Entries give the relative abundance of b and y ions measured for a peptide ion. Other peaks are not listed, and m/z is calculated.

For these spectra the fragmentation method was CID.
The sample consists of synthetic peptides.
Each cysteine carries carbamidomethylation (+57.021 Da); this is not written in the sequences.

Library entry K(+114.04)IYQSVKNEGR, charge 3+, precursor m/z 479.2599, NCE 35
232.140(130) [y2], 302.164(40) [y5++], 351.698(20) [y6++], 356.229(60) [b2], 361.183(20) [y3],
395.214(60) [y7++], 459.244(40) [y8++], 519.293(20) [b3], 538.298(10) [b8++], 540.775(999) [y9++],
597.317(210) [y10++], 603.321(180) [y5], 647.351(10) [b4], 702.389(10) [y6], 734.383(20) [b5],
789.421(30) [y7], 833.452(30) [b6]

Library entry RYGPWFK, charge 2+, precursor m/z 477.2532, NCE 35
147.113(110) [y1], 294.181(290) [y2], 320.172(40) [b2], 330.666(50) [b5++], 377.193(70) [b3],
404.200(20) [b6++], 577.313(30) [y4], 634.335(60) [y5], 660.325(999) [b5], 797.398(60) [y6],
807.394(929) [b6]

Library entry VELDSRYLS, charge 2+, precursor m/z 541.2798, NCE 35
219.134(30) [y2], 229.118(330) [b2], 342.202(80) [b3], 382.197(20) [y3], 427.224(80) [y7++],
432.217(130) [b7++], 457.229(60) [b4], 488.759(999) [b8++], 491.746(30) [y8++], 625.330(100) [y5],
700.362(60) [b6], 740.357(200) [y6], 853.441(579) [y7], 863.426(210) [b7], 976.510(70) [b8],
982.484(20) [y8]

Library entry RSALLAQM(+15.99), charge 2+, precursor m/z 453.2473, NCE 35
166.053(430) [y1], 244.140(20) [b2], 294.112(320) [y2], 306.695(40) [b6++], 315.178(50) [b3],
365.149(669) [y3], 370.724(30) [b7++], 428.262(270) [b4], 478.233(210) [y4], 541.346(999) [b5],
591.317(30) [y5], 612.383(689) [b6], 662.354(30) [y6], 740.441(929) [b7]

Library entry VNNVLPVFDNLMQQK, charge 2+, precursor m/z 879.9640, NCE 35
328.162(60) [b3], 403.230(10) [y3], 427.230(60) [b4], 512.250(30) [y8++], 534.270(30) [y4],
540.314(170) [b5], 610.311(20) [y10++], 666.853(30) [y11++], 736.435(30) [b7], 761.397(40) [y6],
773.408(30) [y13++], 1023.493(100) [y8], 1122.561(20) [y9], 1219.614(999) [y10], 1225.658(20) [b11],
1332.698(240) [y11], 1356.698(20) [b12], 1431.766(20) [y12], 1484.757(10) [b13]

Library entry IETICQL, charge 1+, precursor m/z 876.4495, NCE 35
260.160(20) [y2], 344.182(40) [b3], 420.191(999) [y3], 457.266(90) [b4], 533.275(140) [y4],
617.296(250) [b5], 634.323(559) [y5], 745.355(869) [b6], 763.365(100) [y6]

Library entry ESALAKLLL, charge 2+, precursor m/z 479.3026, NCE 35
217.082(50) [b2], 245.186(333) [y2], 288.119(100) [b3], 335.747(33) [y6++], 358.270(117) [y3],
371.265(67) [y7++], 401.203(350) [b4], 413.755(250) [b8++], 414.781(200) [y8++], 472.240(100) [b5],
486.365(916) [y4], 557.402(999) [y5], 600.335(50) [b6], 670.486(183) [y6], 713.419(100) [b7],
741.523(166) [y7], 826.503(466) [b8]

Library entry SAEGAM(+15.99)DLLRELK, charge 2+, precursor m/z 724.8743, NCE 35
260.197(303) [y2], 288.119(107) [b3], 345.140(54) [b4], 386.258(54) [y6++], 389.239(143) [y3],
416.178(143) [b5], 517.289(89) [y8++], 530.758(214) [b10++], 545.341(464) [y4], 552.808(36) [y9++],
563.213(161) [b6], 581.318(999) [y10++], 595.280(571) [b11++], 645.840(392) [y11++], 651.822(125) [b12++],
658.425(428) [y5], 678.240(428) [b7], 681.358(250) [y12++], 771.509(963) [y6], 791.324(71) [b8],
886.536(428) [y7], 904.408(107) [b9], 1033.571(214) [y8], 1060.509(178) [b10], 1104.608(54) [y9],
1161.630(196) [y10], 1189.552(945) [b11], 1302.636(624) [b12]

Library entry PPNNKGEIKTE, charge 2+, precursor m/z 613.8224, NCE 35
249.108(50) [y2], 309.156(20) [b3], 377.203(40) [y3], 425.725(30) [b8++], 490.287(999) [y4],
516.770(40) [y9++], 540.296(370) [b10++], 551.294(100) [b5], 565.296(360) [y10++], 608.315(20) [b6],
676.351(40) [y6], 737.358(110) [b7], 850.442(210) [b8], 918.489(20) [y8], 978.537(110) [b9],
1032.532(20) [y9], 1129.585(10) [y10]